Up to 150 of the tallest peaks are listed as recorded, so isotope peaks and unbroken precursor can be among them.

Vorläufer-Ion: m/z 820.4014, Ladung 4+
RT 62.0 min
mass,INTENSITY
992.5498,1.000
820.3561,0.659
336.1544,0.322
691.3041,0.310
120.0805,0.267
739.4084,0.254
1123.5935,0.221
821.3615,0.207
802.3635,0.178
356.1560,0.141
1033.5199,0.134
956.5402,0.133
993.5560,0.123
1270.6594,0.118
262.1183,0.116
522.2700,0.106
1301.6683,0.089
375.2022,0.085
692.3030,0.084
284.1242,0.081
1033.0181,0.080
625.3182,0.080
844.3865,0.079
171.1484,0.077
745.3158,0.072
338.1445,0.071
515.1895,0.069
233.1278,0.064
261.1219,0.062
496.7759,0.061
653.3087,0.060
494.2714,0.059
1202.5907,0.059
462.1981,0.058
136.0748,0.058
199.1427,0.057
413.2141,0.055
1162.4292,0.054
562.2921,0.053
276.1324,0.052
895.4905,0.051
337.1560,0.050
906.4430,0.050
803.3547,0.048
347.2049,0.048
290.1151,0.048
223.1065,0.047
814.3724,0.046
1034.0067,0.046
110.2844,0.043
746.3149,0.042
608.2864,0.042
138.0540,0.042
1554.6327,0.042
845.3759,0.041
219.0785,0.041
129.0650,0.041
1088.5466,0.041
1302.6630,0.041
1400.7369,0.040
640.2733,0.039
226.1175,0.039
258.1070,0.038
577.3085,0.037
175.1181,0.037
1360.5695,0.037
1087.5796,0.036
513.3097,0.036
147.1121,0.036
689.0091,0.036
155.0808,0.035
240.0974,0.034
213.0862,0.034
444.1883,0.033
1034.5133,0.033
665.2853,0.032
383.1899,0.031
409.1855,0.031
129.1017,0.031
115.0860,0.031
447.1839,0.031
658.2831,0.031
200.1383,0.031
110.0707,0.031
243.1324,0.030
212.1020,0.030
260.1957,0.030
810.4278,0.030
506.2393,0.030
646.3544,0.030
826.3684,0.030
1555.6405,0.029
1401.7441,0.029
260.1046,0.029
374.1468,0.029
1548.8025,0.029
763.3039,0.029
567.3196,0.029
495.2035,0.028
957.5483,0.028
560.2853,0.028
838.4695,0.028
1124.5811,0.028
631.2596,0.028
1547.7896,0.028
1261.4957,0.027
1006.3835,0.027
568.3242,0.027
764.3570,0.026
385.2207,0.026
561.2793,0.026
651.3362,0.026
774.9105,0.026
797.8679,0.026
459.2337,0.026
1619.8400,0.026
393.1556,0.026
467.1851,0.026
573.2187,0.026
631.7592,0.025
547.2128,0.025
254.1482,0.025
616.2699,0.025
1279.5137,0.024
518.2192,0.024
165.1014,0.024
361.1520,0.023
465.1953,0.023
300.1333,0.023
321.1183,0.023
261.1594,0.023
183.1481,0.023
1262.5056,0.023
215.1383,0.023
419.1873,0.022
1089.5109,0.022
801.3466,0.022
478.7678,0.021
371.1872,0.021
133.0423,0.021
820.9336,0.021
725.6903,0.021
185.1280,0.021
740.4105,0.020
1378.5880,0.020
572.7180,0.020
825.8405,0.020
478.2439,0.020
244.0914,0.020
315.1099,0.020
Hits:
- AM(+15.99)AATPADVIEQPDAYAFVVDMPGIKGDEIK (secure, 99%)
Mods: oxidation on M2
Error: -3.7 ppm
Matched intensity: 24%
Bonds covered: 16 of 30
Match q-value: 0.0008
Protein: (rape) hypothetical protein (DARMORV10_A10P25740.1, I7DDY9)
Location: 40-70
Observed mass: 3277.576 Da
Order not fixed by the main ion series: A1-M2, P6-D8, I10-Q12, P13-A17, P23-K26, G27-E29
Ion assignments:
- y1, 147.1121
- y2, 260.1957
- y5, 561.2793
- y9, 956.5402
- y9^2, 478.7678
- y10, 1087.5796
- y11, 1202.5907
- y12, 1301.6683
- y12^2, 651.3362
- y13, 1400.7369
- y14, 1547.7896
- y19^2, 1033.0181
- y19^3, 689.0091
- b2, 219.0785
- b3, 290.1151
- b4, 361.1520
- b5, 462.1981
- b8, 745.3158
- b9, 844.3865
- y1-H2O, 129.1017
- y20-NH3^2, 1088.5466
- b2-CH4SO, 155.0808
- b3-CH4SO, 226.1175
- b5-H2O, 444.1883
- b9-H2O, 826.3684
- a3, 262.1183
- int. PAD, 284.1242
- int. IEQ, 371.1872
- int. PADV, 383.1899
- int. PDAY, 447.1839
- int. PDAYA, 518.2192
- int. PADVIE, 625.3182
- int. PDAYAF, 665.2853
- imm. F, 120.0805
- imm. Y, 136.0748
- b8 M+1, 746.3149
- y9 M+1, 957.5483
- y19^2 M+1, 1033.5199
- y12 M+1, 1302.6630
- y13 M+1, 1401.7441
- y14 M+1, 1548.8025

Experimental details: Recorded for this sample: organism: Brassica napus; material: rapeseed protein isolate; extract: alkaline extraction, acid precipitation, soluble at pH 7.2, ultrafiltration 3 kDa. Cleavage enzyme: trypsin. The measurements used Orbitrap Exploris 480 as the mass spectrometer and HCD for fragmentation.